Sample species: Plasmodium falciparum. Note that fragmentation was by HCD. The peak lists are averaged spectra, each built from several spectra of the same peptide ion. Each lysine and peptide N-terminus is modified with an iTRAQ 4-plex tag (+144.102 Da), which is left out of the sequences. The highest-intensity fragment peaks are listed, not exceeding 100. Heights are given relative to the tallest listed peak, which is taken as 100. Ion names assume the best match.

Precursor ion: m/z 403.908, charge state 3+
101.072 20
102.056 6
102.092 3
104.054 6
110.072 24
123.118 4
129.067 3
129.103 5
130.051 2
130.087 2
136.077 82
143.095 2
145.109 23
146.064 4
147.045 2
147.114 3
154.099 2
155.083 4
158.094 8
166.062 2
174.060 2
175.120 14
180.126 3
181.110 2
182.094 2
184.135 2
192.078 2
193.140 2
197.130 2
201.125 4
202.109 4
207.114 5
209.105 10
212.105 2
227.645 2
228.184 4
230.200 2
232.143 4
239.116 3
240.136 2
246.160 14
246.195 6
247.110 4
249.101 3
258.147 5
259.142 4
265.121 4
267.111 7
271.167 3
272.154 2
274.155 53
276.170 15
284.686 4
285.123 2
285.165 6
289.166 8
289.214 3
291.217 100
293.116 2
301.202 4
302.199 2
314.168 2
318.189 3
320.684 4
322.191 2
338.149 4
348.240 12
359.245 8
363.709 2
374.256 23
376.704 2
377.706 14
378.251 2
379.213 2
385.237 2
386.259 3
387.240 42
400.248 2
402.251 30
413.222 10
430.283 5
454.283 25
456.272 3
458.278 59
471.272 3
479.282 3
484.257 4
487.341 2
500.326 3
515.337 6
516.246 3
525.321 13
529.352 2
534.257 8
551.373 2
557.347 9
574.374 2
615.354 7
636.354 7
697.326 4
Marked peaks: y1 +K at 291.22, y2 +Y at 454.28, y2++ at 227.65, y3 +A at 525.32, b1 +E at 274.16, b2 +I at 387.24, b3 +A at 458.28, b4 +V at 557.35, y4-NH3 at 636.35, a1 at 246.16, a2 at 359.25, a3 at 430.28, a4 at 529.35, imm(Q) at 101.07, imm(E) at 102.06, imm(Y) at 136.08, tag ion at 145.11
Proposed peptides:
1) EIAVQAYK | 99%
Calculated monoisotopic mass: 1208.7009 Da
Cleavages seen: 7 of 7
Order not fixed by the main ion series: none